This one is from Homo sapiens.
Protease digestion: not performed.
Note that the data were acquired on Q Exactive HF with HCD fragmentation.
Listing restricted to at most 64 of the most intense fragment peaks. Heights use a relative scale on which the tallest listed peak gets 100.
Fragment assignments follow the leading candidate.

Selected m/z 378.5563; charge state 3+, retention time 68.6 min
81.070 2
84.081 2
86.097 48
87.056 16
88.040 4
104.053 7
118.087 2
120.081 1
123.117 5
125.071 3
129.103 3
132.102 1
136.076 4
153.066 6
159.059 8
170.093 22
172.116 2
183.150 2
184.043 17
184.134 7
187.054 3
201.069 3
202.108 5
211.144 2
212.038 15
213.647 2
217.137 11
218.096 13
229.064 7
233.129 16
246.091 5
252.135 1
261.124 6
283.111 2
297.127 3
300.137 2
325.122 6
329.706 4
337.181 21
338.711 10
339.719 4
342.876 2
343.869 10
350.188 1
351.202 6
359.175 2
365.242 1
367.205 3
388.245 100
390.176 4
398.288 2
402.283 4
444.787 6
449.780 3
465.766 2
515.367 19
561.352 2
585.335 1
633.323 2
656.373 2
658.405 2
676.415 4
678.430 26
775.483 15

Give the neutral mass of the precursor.
Result 1132.647 Da; calc: (m/z − 1.00728) × 3.

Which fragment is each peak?
y(6)²⁺	388.25
immonium L/I	86.10
y(5)	678.43
y(4)	515.37
a(1)	87.06
internal-PY-CO	233.13
y(6)	775.48
a(2)	218.10
immonium M	104.05
b(2)-NH3	229.06
internal-PY	261.12
y(7)²⁺	444.79
b(2)	246.09
y(5)²⁺	339.72
immonium Y	136.08
y(3)	402.28
immonium K-NH3	84.08
internal-IP-CO	183.15
y(1)	118.09
internal-PYLRK	658.41
internal-YLRK	561.35
b(3)	359.18
internal-IP	211.14
internal-LRK	398.29

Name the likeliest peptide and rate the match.
- NMIPYLRKV 99%

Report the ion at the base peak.
It is y(6)²⁺ at m/z 388.245: the last 6 residues (PYLRKV), charge 2+.

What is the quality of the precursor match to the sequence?
theoretical_mz=378.5548; error=+3.9 ppm.